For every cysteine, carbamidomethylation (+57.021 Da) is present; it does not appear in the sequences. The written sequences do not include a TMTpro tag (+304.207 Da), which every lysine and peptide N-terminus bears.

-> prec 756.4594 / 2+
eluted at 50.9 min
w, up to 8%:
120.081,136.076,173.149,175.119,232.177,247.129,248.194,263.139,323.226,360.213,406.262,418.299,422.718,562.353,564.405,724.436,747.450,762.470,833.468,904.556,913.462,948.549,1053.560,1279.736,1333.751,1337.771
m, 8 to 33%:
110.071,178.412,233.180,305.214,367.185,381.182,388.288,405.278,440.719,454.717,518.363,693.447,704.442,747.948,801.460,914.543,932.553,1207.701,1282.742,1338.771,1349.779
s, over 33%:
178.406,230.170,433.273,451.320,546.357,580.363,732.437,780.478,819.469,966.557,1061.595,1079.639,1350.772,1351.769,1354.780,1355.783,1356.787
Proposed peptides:
#1 QIWSLEK | confident, 99%
Modified residues: only the fixed ones | Chemical formula: C58[13C]14H116N12[15N]4O18 | Calculated monoisotopic mass: 1510.9005 Da | Intensity explained: 51% | Backbone bonds with an ion: 6 of 6 | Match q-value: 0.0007 | Source protein: Kinesin-like protein KIF13B (KIF13B, Q9NQT8) | Organism: Homo sapiens | Neutral mass: 1510.904 Da | Order not shown by the fragments: none
Peak annotations: 305.214: cleaved tag, 405.278: a1, 433.273: b1, 451.320: y1, 518.363: a2, 546.357: b2, 562.353: y2-H2O, 580.363: y2, 693.447: y3, 704.442: a3, 732.437: b3, 747.450: prec-H2O²⁺, 747.948: prec-NH3²⁺, 762.470: y4-H2O, 780.478: y4, 801.460: b4-H2O, 819.469: b4, 904.556: a5, 914.543: b5-H2O, 932.553: b5, 948.549: y5-H2O, 966.557: y5, 1061.595: b6, 1079.639: y6

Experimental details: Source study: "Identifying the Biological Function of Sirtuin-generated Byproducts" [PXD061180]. Sample origin: Homo sapiens. The study asks whether O-acetyl-ADP-ribose, a byproduct of sirtuin deacetylation, and related metabolites bind proteins. HCT116 cell lysates were treated with water or each metabolite, heated over a temperature gradient, and the soluble proteome was quantified in one TMTpro multiplex using a proteome integral solubility (PISA) assay. The runs are basic reversed-phase fractions of that single multiplex. Sample conditions: strain: HCT116; material: cell lysate; extract: soluble fraction after 48-58 °C heat gradient; multiplexed treatments: water control, O-acetyl-ADP-ribose, ADP-ribose, nicotinamide, NAD, AMP (1 mM each). Protein digestion was performed with trypsin. These are HCD spectra acquired on Orbitrap Fusion Lumos.